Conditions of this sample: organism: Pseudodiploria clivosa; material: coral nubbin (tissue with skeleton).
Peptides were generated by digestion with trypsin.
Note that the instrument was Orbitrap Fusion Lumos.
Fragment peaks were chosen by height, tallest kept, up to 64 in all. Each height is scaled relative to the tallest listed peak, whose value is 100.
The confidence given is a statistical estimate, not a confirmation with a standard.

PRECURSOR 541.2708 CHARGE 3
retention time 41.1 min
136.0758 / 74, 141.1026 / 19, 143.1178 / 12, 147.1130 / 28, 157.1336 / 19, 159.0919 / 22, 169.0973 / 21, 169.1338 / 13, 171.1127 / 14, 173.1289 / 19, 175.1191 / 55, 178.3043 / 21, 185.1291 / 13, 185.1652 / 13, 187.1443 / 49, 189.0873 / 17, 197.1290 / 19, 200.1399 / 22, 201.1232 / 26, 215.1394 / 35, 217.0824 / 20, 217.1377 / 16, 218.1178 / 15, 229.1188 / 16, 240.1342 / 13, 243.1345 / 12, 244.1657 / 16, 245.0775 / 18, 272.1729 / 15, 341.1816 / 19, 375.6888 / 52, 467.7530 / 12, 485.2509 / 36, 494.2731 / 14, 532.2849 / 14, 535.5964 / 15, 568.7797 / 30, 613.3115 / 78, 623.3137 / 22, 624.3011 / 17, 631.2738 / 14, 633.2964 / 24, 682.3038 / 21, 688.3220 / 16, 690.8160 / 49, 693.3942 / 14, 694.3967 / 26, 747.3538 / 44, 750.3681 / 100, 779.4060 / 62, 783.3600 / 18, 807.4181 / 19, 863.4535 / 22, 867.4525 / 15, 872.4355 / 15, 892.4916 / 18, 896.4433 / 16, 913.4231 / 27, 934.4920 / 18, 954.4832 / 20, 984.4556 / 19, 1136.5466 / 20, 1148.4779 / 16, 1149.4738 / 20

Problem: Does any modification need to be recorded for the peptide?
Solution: Yes, the peptide has deamidation on N6.

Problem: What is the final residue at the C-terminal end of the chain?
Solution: Arginine, i.e. R.

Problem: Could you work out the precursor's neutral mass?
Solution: First m/z − 1.00728, then × 3: 1620.791 Da.

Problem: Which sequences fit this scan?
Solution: KLDESN[+0.9840]ALHQFYR
Probability: 0.98
Lower-ranked matches: none close

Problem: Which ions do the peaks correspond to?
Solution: y1 +R at 175.1191, y3 +FY at 485.2509, y4 +Q at 613.3115, y5 +H at 750.3681, y5^2+ at 375.6888, y6 +L at 863.4535, y7 +A at 934.4920, y7^2+ at 467.7530, y9 +SN[+0.9840] at 1136.5466, y9^2+ at 568.7797, y10^2+ +E at 633.2964, y11^2+ +D at 690.8160, y12^2+ +L at 747.3538, b6 at 688.3220, b8 +AL at 872.4355, y10-H2O^2+ at 624.3011, y11-NH3^2+ at 682.3038, prec-NH3^3+ at 535.5964, AL-CO internal at 157.1336, AL internal at 185.1291, ES-CO internal at 189.0873, LD-CO internal at 201.1232, ES internal at 217.0824, LD internal at 229.1188, DE internal at 245.0775, imm. Y at 136.0758

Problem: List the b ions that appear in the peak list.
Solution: b6 and b8.

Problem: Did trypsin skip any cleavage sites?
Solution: Cleavage was missed after K1, for a total of 1.

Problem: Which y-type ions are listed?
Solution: y1, y3, y4, y5, y6, y7, y9, y10, y11 and y12.

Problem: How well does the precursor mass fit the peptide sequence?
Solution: Error in ppm: +0.6 (calculated m/z 541.2705).